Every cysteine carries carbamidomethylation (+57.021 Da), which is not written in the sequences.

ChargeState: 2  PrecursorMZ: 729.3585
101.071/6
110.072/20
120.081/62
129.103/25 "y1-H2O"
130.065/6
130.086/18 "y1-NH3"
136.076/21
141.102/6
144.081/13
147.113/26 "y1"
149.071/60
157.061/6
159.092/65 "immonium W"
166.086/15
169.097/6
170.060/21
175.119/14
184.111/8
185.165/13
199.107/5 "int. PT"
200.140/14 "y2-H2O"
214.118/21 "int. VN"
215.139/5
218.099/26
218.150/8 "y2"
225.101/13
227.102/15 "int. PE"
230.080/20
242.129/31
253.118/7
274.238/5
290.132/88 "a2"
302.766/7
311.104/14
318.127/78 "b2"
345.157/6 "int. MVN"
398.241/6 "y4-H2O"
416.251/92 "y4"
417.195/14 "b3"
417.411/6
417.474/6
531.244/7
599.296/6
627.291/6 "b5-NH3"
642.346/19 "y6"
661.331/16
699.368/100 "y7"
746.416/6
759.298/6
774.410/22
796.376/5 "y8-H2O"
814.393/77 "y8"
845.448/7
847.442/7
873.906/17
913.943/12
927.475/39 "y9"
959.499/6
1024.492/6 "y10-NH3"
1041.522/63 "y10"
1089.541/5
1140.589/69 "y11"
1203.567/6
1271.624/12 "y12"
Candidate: WMVNIDGPEPTAK, 99%
Modifications: none
Formula: C65H100N16O20S
Calculated monoisotopic mass: 1456.7021 Da
Precursor mass error: +0.3 ppm
Source protein: Stretchin-Mlck, isoform R (Strn-Mlck, A1ZA73)
Taxon: Drosophila melanogaster
Order not fixed by the main ion series: P8-E9, P10-T11

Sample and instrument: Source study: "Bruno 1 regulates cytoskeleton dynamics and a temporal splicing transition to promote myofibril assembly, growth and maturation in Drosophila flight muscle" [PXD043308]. Species of origin: Drosophila melanogaster. Sample conditions: material: flight muscle. Digested with trypsin. Note that the data were acquired on Q Exactive HF with HCD fragmentation.